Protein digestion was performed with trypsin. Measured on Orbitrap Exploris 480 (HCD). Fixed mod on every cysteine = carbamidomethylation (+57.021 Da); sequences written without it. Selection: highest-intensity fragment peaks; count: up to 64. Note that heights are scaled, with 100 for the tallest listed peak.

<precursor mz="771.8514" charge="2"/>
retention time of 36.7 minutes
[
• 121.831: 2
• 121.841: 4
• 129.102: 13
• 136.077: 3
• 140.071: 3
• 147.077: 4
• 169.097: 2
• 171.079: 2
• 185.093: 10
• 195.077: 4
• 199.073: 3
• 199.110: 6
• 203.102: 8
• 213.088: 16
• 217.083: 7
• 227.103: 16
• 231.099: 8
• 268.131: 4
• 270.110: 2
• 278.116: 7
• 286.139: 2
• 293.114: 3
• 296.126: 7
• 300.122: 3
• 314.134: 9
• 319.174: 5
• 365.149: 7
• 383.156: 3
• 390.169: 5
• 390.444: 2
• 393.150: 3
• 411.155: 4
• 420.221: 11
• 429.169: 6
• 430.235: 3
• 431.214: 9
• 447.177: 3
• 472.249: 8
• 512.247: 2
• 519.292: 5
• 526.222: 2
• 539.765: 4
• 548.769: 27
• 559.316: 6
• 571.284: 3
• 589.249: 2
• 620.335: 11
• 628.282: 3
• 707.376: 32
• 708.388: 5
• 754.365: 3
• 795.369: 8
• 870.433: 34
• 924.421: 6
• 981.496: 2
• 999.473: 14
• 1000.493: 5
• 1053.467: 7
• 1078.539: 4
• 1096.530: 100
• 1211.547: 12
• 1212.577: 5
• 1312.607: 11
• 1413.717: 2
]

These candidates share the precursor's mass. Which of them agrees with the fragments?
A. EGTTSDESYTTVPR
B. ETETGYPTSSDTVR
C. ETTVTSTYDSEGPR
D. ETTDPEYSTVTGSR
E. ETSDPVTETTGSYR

Result: D, ETTDPEYSTVTGSR. Series b and y, matched ions: 1 for A, 2 for B, 5 for C, 13 for D and 2 for E.

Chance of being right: 99%
Labelled peaks: 136.077 imm. Y, 199.073 int TD-H2O, 199.110 int PE-CO, 203.102 a2, 213.088 b2-H2O, 217.083 int TD, 227.103 int PE, 231.099 b2, 293.114 int EY, 314.134 b3-H2O, 319.174 y3, 390.169 int PEY, 420.221 y4, 429.169 b4-H2O, 447.177 b4, 519.292 y5, 526.222 b5-H2O, 539.765 y10-H2O^2+, 548.769 y10^2+, 620.335 y6, 707.376 y7, 870.433 y8, 999.473 y9, 1096.530 y10, 1211.547 y11, 1312.607 y12